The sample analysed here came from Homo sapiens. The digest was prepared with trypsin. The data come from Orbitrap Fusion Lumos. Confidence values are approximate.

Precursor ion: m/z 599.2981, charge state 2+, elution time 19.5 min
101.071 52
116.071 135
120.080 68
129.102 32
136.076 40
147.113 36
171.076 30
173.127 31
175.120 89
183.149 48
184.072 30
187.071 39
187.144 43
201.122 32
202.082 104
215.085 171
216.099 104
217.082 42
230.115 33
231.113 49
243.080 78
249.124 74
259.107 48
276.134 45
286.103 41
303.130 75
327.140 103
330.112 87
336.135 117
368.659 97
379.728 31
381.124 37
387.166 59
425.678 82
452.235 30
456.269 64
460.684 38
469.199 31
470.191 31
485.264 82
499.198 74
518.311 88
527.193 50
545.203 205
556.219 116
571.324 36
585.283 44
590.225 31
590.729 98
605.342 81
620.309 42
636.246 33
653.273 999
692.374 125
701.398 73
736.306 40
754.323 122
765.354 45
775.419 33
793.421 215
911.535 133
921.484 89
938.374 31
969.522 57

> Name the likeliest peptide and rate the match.
EFQTSSPVFR
Reliability: almost certain

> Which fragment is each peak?
101.071 imm. Q, 120.080 imm. F, 175.120 y1, 249.124 a2, 259.107 b2-H2O, 387.166 b3-H2O, 452.235 y8-H2O(2+), 518.311 y4, 605.342 y5, 692.374 y6, 775.419 y7-H2O, 793.421 y7, 921.484 y8